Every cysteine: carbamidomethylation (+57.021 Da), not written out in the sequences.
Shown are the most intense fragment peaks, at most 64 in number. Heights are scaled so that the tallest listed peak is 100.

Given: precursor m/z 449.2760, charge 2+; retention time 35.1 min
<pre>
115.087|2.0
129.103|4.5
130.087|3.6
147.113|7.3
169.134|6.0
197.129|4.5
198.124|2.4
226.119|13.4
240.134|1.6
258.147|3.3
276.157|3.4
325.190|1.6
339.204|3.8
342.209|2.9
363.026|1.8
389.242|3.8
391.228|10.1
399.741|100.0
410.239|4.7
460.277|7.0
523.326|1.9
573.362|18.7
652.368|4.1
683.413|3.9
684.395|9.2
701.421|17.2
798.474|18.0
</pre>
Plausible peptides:
1) VPQLALQ(+0.98)K: near certain
Mass error: +4.8 ppm; Bonds covered: 7 of 7; Protein match: Leucine-rich repeat neuronal protein 1 (LRRN1, Q6UXK5); Species: Homo sapiens; Observed mass: 896.537 Da
Explained peaks:
  129.103 y(1)-18
  130.087 y(1)-17
  147.113 y(1)
  169.134 a(2)
  197.129 b(2)
  198.124 PQ-28 internal
  226.119 PQ internal
  258.147 y(2)-18
  276.157 y(2)
  325.190 b(3)
  339.204 PQL internal
  389.242 y(3)
  391.228 y(7)-17(2+)
  399.741 y(7)(2+)
  410.239 PQLA internal
  460.277 y(4)
  523.326 PQLAL internal
  573.362 y(5)
  652.368 PQLALQ(+0.98) internal
  684.395 y(6)-17
  701.421 y(6)
  798.474 y(7)

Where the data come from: The biological source of the sample is Homo sapiens. Proteolytic enzyme: trypsin. Peptide fragmentation: HCD.